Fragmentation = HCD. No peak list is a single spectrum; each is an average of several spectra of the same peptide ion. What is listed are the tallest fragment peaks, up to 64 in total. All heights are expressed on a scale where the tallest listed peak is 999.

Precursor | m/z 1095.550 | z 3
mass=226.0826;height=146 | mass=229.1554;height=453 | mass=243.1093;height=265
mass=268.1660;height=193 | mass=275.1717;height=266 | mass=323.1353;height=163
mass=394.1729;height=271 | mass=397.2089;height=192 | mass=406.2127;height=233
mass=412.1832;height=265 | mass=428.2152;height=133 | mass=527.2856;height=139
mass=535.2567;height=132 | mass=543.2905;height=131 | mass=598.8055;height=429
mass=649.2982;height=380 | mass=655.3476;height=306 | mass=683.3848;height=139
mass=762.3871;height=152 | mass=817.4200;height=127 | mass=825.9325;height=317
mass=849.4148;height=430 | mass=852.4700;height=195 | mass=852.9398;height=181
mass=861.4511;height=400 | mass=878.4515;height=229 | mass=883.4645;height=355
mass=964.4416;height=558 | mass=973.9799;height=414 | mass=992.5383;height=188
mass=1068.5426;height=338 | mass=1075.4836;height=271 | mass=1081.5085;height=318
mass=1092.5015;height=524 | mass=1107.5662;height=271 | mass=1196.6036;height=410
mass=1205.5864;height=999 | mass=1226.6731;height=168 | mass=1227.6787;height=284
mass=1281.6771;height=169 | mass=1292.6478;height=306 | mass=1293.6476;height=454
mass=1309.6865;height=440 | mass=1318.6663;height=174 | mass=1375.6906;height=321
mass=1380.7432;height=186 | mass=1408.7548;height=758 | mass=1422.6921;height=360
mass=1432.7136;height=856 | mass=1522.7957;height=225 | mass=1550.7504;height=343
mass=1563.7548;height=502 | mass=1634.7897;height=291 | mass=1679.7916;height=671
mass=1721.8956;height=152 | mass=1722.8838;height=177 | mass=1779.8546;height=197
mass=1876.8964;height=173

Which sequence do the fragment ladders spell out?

The precursor at m/z 1095.550 with charge 3+ has a neutral mass of 3283.628 Da.

With water plus a proton (19.018) as the starting point, the y ladder from the C-terminus reads:
y? 275.1717: +256.1539 = a gap (could be K + Q, in either order)
y? 406.2127: +131.0410 = M
y? 535.2567: +129.0440 = E
y? 649.2982: +114.0415 = N
y? 762.3871: +113.0889 = L/I
y? 849.4148: +87.0277 = S
y? 964.4416: +115.0268 = D
y? 1092.5015: +128.0599 = Q
y? 1205.5864: +113.0849 = L/I
y? 1318.6663: +113.0799 = L/I
y? 1375.6906: +57.0243 = G
y? 1432.7136: +57.0230 = G
y? 1563.7548: +131.0412 = M
y? 1634.7897: +71.0349 = A
y? 1876.8964: +242.1067 = a gap (could be E + L/I, or N + Q, in either order)
Taking the last y ion from MH+ leaves 1407.74 = a stretch that the mass alone does not identify

b ladder, starting at 1.007 for a proton, read from the N-terminus:
b? 428.2152: +427.2079 = a stretch that the mass alone does not identify
b? 527.2856: +99.0704 = V
b? 683.3848: +156.0992 = R
b? 883.4645: +200.0797 = a gap (could be A + E, or C + P, in either order)
b? 1068.5426: +185.0781 = a gap (could be A + N, or G + Q, in either order)
b? 1196.6036: +128.0610 = Q
b? 1309.6865: +113.0829 = L/I
b? 1408.7548: +99.0683 = V
b? 1522.7957: +114.0409 = N
b? 1721.8956: +199.0999 = a gap (could be A + Q, in either order)

Joining the ladders at b 1522.7957 and y 1634.7897: 128.06 = Q

Sequence with mass gaps: [427.2079]VR[200.0797][185.0781]QLVNQAMGGLLQDSLNEM[256.1539]. L is written for L/I.

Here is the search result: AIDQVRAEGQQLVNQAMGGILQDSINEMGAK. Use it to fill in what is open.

427.2079: AIDQ, 427.207 by calculation
200.0797: AE, 200.080 by calculation
185.0781: GQ, 185.080 by calculation
256.1539: GAK, 256.154 by calculation
Total: 3283.629 Da calculated, 3283.628 Da from the precursor.

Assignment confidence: 99%
Ion assignments: 243.11 internal NQ; 275.17 y3; 406.21 y4; 428.22 b4; 527.29 b5; 535.26 y5; 598.81 b11^2+; 649.30 y6; 655.35 b12^2+; 683.38 b6; 762.39 y7; 817.42 b15-NH3^2+; 825.93 b15^2+; 849.41 y8; 852.94 b16-NH3^2+; 861.45 b16^2+; 883.46 b8; 964.44 y9; 1068.54 b10; 1075.48 y10-NH3; 1092.50 y10; 1196.60 b11; 1205.59 y11; 1281.68 a12; 1309.69 b12; 1318.67 y12; 1375.69 y13; 1380.74 a13; 1408.75 b13; 1432.71 y14; 1522.80 b14; 1550.75 y29^2+; 1563.75 y15; 1634.79 y16; 1721.90 b16; 1722.88 b16 isotope; 1876.90 y18